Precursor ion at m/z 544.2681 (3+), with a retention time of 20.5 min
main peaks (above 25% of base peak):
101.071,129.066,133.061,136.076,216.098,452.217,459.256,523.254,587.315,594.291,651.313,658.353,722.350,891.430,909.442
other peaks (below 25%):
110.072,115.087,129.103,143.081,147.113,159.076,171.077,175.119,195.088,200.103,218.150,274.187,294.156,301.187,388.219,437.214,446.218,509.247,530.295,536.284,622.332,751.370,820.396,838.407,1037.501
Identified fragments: 651.313 y(7) | 523.254 y(5) | 587.315 y(7)-CH4SO | 452.217 y(4) | 216.098 b(2) | 129.066 internal-AG | 891.430 b(9)-H2O | 722.350 y(8) | 459.256 y(5)-CH4SO | 658.353 y(8)-CH4SO | 909.442 b(9) | 594.291 y(6) | 101.071 internal-AG-CO | 110.072 Imm-H | 530.295 y(6)-CH4SO | 820.396 b(8)-H2O | 838.407 b(8) | 143.081 internal-AA | 388.219 y(4)-CH4SO | 751.370 b(7) | 622.332 b(6) | 218.150 y(2) | 195.088 internal-GH | 129.103 y(1)-H2O | 200.103 internal-AAG | 437.214 internal-GHLE | 159.076 internal-SA | 446.218 b(9)-H2O^2 | 147.113 y(1) | 509.247 b(5) | 294.156 internal-VGH | 1037.501 b(11) | 115.087 internal-AA-CO | 301.187 y(3)-CH4SO
Match: TNVGHLESAAGAASM(+15.99)AK [0.99]
Chemical formula: C66H111N21O25S
Calculated mass: 1629.7781 Da
Precursor mass error: +2.7 ppm
Bond coverage: 12 of 16
Protein: Polyketide synthase Pks13 (pks13, I6X8D2)
Neutral mass: 1629.782 Da

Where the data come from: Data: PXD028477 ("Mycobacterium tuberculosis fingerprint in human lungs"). Organisms in this study: Homo sapiens and Mycobacterium tuberculosis H37Rv. Sample conditions: material: exhaled breath condensate; extract: total protein, trypsin digest. Proteolysis: trypsin. The instrument was Q Exactive HF-X.